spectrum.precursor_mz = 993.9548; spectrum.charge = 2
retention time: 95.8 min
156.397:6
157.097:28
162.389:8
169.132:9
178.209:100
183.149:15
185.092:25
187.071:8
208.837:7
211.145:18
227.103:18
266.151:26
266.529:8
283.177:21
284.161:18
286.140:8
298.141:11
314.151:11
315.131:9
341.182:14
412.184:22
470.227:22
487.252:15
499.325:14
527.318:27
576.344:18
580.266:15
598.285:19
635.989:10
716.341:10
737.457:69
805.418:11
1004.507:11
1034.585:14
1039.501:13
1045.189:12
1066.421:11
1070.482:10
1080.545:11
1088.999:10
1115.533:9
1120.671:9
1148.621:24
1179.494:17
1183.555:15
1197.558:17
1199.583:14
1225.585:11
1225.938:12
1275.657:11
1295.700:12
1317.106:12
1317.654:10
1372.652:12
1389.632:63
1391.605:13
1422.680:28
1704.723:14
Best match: SPVGEQPILNEHTFC(cam)AGM
Certainty: 90%
PTMs: carbamidomethylation on C15
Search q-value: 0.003
Precursor neutral mass: 1985.895 Da
Annotation:
| m/z | ion |
|---|---|
| 1389.632 | y12 |
| 157.097 | a2 |
| 266.151 | b3-H2O |
| 185.092 | b2 |
| 412.184 | internal GEQP |
| 470.227 | b5 |
| 598.285 | b6 |
| 284.161 | b3 |
| 1179.494 | y10 |
| 580.266 | b6-H2O |
| 341.182 | b4 |
| 1066.421 | y9 |
| 315.131 | internal GEQ |
| 286.140 | internal VGE |

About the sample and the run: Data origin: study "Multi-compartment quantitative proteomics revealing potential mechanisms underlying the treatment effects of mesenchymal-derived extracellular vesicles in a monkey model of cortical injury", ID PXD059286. Material from Macaca mulatta was analysed. Conditions of this sample: material: depleted plasma; health: cortical injury of primary motor cortex; time: 14 days after injury (before second infusion). The peptides result from digestion with trypsin. Acquired on Orbitrap Fusion Lumos with HCD.